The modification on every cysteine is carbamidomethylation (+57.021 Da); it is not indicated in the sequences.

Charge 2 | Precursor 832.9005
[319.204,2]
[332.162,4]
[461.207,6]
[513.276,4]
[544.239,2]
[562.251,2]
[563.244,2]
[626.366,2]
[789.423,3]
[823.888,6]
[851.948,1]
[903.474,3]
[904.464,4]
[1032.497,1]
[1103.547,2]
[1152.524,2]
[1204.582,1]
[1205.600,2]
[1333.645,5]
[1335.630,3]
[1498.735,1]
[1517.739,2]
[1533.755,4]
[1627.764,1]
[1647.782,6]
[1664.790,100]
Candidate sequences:
1) MK[Lactyl]ETAENYLGHTAK (prob. 75%)
Observed mass: 1663.786 Da
Annotation:
[319.204,2] y3
[332.162,4] b2
[461.207,6] b3
[513.276,4] y5
[544.239,2] b4-H2O
[562.251,2] b4
[563.244,2] none
[626.366,2] y6
[789.423,3] y7
[823.888,6] precursor-H2O^2
[851.948,1] none
[903.474,3] y8
[904.464,4] none
[1032.497,1] y9
[1103.547,2] y10
[1152.524,2] b9
[1204.582,1] y11
[1205.600,2] none
[1333.645,5] y12
[1335.630,3] none
[1498.735,1] none
[1517.739,2] none
[1533.755,4] y13
[1627.764,1] none
[1647.782,6] none
[1664.790,100] precursor

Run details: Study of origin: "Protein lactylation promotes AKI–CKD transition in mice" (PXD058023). Sample: Mus musculus. Recorded for this sample: material: kidney. Enzyme: trypsin. Instrument | timsTOF Pro. Peaks come from MaxQuant's processed lists, in which most multiply charged fragments are given as 1+.